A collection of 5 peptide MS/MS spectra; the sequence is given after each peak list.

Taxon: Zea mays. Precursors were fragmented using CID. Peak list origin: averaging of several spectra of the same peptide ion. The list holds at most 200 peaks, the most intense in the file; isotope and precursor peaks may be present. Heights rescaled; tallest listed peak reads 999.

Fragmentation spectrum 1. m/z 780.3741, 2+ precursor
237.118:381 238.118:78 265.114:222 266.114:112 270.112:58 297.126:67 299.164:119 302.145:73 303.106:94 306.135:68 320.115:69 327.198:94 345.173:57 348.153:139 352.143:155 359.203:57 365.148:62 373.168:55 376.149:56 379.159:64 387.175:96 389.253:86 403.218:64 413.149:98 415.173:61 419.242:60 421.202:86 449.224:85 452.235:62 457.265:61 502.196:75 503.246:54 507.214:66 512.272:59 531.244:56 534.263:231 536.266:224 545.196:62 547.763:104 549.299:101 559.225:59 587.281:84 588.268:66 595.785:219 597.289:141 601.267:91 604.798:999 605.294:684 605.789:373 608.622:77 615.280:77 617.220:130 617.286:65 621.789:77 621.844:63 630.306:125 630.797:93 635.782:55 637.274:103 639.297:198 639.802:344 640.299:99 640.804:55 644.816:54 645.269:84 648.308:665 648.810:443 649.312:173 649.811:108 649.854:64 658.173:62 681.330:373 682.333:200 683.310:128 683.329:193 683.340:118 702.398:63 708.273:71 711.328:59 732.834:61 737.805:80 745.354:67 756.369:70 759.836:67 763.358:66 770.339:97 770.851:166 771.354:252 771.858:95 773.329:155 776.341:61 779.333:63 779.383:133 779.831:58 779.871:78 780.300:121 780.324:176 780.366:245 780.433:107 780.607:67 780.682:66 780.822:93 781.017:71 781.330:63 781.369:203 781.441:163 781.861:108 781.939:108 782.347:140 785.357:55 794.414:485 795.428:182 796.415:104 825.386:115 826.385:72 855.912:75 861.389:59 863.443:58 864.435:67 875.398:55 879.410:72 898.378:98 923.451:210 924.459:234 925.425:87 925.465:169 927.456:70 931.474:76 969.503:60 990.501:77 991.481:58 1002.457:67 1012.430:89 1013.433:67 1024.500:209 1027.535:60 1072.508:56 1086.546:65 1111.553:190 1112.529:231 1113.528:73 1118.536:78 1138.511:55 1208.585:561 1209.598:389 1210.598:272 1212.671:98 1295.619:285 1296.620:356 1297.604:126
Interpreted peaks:
ion	m/z
a2	237.12
a2 iso1	238.12
b2	265.11
int. YSP	348.15
b3	352.14
int. SPST	373.17
int. PSTE	415.17
int. FEVM	507.21
y4	534.26
y9-NH3(2+)	547.76
y10-H2O(2+)	595.79
y10(2+)	604.80
y10(2+) iso1	605.29
y10(2+) iso2	605.79
b6	637.27
y11-H2O(2+)	639.30
y11-NH3(2+)	639.80
y11-NH3(2+) iso1	640.30
y11-NH3(2+) iso2	640.80
y11(2+)	648.31
y11(2+) iso1	648.81
y11(2+) iso2	649.31
y11(2+) iso3	649.81
y5	681.33
y5 iso1	682.33
y5 iso2	683.34
p-H2O(2+)	771.35
p-H2O(2+) iso1	771.86
p(2+)	780.37
y6	794.41
y6 iso1	795.43
b8-H2O	861.39
b8	879.41
y7	923.45
y7 iso1	924.46
y7 iso2	925.47
y8	1024.50
y10	1208.59
y10 iso1	1209.60
y10 iso2	1210.60
y11	1295.62
y11 iso1	1296.62
y11 iso2	1297.60
Peptide: TYSPSTELFEVMR
Conf.: 0.99
Matched intensity: 54%

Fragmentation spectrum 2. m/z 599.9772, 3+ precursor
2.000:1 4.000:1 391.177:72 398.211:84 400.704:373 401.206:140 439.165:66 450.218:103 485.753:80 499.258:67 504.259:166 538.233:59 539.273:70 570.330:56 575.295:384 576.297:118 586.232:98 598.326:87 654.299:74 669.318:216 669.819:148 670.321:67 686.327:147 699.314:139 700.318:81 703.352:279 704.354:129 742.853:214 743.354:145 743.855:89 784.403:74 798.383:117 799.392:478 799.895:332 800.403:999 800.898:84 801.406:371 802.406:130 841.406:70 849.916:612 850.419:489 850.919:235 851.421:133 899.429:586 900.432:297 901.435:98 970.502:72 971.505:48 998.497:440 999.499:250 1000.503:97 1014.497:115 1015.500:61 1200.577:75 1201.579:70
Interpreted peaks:
ion	m/z
y3	391.18
int. IFH	398.21
y7(2+)	400.70
y7(2+) iso1	401.21
int. HWD	439.17
b7(2+)	450.22
int. TIFH	499.26
y4	504.26
int. HWDV	538.23
b9-H2O(2+)	539.27
a5	570.33
y5	575.30
y5 iso1	576.30
int. FHWD	586.23
b5	598.33
int. PQALED	654.30
y11(2+)	669.32
y11(2+) iso1	669.82
y11(2+) iso2	670.32
y6-NH3	686.33
y6	703.35
y6 iso1	704.35
y12(2+)	742.85
y12(2+) iso1	743.35
y12(2+) iso2	743.86
b6	784.40
y13(2+)	799.39
y13(2+) iso1	799.90
y7	800.40
y7 iso1	801.41
y7 iso2	802.41
y14-NH3(2+)	841.41
y14(2+)	849.92
y14(2+) iso1	850.42
y14(2+) iso2	850.92
y14(2+) iso3	851.42
b7	899.43
b7 iso1	900.43
b7 iso2	901.44
a8	970.50
a8 iso1	971.51
b8	998.50
b8 iso1	999.50
b8 iso2	1000.50
y9	1014.50
y9 iso1	1015.50
y10	1200.58
y10 iso1	1201.58
Peptide: VTIFHWDVPQALEDK
Conf.: 0.99
Matched intensity: 95%

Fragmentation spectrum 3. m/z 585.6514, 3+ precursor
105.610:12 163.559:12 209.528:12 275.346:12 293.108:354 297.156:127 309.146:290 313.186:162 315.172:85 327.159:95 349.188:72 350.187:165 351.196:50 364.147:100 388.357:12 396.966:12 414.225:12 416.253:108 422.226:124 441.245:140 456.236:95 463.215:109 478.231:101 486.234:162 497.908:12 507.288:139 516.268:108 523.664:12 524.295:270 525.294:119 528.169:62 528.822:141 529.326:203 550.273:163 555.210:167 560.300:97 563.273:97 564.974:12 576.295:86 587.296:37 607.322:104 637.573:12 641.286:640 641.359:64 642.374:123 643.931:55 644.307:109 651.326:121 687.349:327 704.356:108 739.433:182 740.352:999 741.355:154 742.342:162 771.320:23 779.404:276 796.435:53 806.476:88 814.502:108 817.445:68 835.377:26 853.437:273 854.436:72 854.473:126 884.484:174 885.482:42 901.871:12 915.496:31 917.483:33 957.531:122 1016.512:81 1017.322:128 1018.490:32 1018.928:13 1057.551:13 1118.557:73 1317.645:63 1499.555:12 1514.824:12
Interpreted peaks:
ion	m/z
int. PAAS	327.16
y3	349.19
int. YEA	364.15
int. VYEA	463.22
y4	478.23
b6-H2O	507.29
y9-H2O(2+)	550.27
y10-NH3(2+)	607.32
y5	641.29
b8	739.43
y6	740.35
y6 iso1	741.36
y7	853.44
y7 iso1	854.44
b9-H2O	884.48
b9-H2O iso1	885.48
y8	1016.51
y11	1317.65
Peptide: VVPAASITYLVYEAMK
Conf.: 0.90
Matched intensity: 39%

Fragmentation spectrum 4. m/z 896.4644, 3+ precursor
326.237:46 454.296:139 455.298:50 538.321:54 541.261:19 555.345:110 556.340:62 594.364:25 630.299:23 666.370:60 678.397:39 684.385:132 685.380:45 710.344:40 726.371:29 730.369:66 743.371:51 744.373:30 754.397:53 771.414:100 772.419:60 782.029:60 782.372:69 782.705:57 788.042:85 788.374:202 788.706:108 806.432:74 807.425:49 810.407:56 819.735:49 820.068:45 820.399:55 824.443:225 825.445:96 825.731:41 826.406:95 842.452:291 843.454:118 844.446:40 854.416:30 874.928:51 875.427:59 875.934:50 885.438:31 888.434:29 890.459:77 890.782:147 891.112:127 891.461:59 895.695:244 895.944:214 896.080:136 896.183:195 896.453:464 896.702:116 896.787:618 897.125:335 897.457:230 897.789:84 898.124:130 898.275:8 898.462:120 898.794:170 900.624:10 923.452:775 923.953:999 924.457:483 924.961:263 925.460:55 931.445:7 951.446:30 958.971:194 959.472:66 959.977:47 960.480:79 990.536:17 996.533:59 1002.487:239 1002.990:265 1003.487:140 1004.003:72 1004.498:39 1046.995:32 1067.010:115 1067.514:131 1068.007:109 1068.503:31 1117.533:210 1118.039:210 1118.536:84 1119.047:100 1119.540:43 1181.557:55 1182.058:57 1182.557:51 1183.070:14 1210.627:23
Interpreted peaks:
ion	m/z
b3	326.24
b4	454.30
b4 iso1	455.30
b5-NH3	538.32
b5	555.35
b5 iso1	556.34
b6-H2O	666.37
b6	684.39
b6 iso1	685.38
y6	710.34
b7-NH3	754.40
b7	771.41
b7 iso1	772.42
y22(3+)	788.04
y22(3+) iso1	788.37
y22(3+) iso2	788.71
b8-H2O	824.44
b8-H2O iso1	825.45
y23(3+)	825.73
y15(2+)	826.41
b8	842.45
b8 iso1	843.45
b8 iso2	844.45
y16(2+)	874.93
y16(2+) iso1	875.43
y16(2+) iso2	875.93
p-H2O(3+)	890.46
p-NH3(3+)	890.78
p-NH3(3+) iso1	891.11
p-NH3(3+) iso2	891.46
p(3+)	896.45
p(3+) iso1	896.79
p(3+) iso2	897.13
p(3+) iso3	897.46
y17(2+)	923.45
y17(2+) iso1	923.95
y17(2+) iso2	924.46
y17(2+) iso3	924.96
y18(2+)	958.97
y18(2+) iso1	959.47
y18(2+) iso2	959.98
y8	960.48
y19(2+)	1002.49
y19(2+) iso1	1002.99
y19(2+) iso2	1003.49
y19(2+) iso3	1004.00
y20(2+)	1067.01
y20(2+) iso1	1067.51
y20(2+) iso2	1068.01
y20(2+) iso3	1068.50
y21(2+)	1117.53
y21(2+) iso1	1118.04
y21(2+) iso2	1118.54
y21(2+) iso3	1119.05
y22(2+)	1181.56
y22(2+) iso1	1182.06
y22(2+) iso2	1182.56
y22(2+) iso3	1183.07
Peptide: VLLQTESAPPPSVASSYLHNVQHVN
Conf.: 0.90
Matched intensity: 78%

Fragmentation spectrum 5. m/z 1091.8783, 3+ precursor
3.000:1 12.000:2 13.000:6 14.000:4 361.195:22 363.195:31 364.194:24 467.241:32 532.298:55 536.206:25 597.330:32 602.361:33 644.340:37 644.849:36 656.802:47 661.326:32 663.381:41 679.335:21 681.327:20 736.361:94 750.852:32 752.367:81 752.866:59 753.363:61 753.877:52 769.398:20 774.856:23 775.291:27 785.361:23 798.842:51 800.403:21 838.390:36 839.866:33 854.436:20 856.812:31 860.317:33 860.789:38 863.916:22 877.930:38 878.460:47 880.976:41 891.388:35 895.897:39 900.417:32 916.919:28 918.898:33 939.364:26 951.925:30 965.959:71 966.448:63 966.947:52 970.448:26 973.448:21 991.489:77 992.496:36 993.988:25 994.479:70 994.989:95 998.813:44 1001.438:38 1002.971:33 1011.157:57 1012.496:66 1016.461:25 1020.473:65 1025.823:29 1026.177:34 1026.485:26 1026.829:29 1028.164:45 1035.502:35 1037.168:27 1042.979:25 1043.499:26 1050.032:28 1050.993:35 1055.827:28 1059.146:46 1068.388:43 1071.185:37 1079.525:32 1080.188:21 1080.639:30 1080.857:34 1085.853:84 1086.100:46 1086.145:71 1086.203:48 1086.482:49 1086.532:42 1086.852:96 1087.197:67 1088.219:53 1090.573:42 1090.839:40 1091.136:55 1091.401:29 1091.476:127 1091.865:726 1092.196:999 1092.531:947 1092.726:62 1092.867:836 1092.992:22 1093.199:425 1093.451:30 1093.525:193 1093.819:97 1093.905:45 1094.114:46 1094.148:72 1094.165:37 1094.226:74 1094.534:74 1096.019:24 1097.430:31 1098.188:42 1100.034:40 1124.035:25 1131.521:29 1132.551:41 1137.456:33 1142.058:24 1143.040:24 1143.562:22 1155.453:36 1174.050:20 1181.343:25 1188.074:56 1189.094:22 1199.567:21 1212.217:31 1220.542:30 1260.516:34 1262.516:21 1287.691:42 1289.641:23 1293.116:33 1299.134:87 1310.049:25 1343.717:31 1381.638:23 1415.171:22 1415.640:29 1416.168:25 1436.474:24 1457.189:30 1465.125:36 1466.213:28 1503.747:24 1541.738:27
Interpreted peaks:
ion	m/z
y3	363.20
b5	532.30
b11(2+)	644.34
b11(2+) iso1	644.85
b6-H2O	661.33
y13-H2O(2+)	663.38
b6	679.34
b7	736.36
y14(2+)	752.37
y14(2+) iso1	752.87
y14(2+) iso2	753.36
y14(2+) iso3	753.88
y15-NH3(2+)	800.40
b17(2+)	965.96
b17(2+) iso1	966.45
b17(2+) iso2	966.95
y9-H2O	973.45
y9	991.49
y9 iso1	992.50
y19(2+)	993.99
b18(2+)	994.48
b18(2+) iso1	994.99
b9	1012.50
y28(3+)	1025.82
b19(2+)	1042.98
p-H2O(3+)	1085.85
p-NH3(3+)	1086.20
p-NH3(3+) iso1	1086.53
p-NH3(3+) iso2	1086.85
p-NH3(3+) iso3	1087.20
p(3+)	1091.87
p(3+) iso1	1092.20
p(3+) iso2	1092.53
p(3+) iso3	1092.87
y21(2+)	1131.52
b21(2+)	1142.06
y22(2+)	1188.07
b22(2+)	1199.57
b11	1287.69
y24-NH3(2+)	1289.64
y13	1343.72
y26(2+)	1415.17
y14	1503.75
b29-NH3(2+)	1541.74
Peptide: VVFVSM[Oxidation]GYIM[Oxidation]KPDGTLC[Carbamidomethyl]GPVVDDVSLVSTR
Conf.: 0.90
Matched intensity: 55%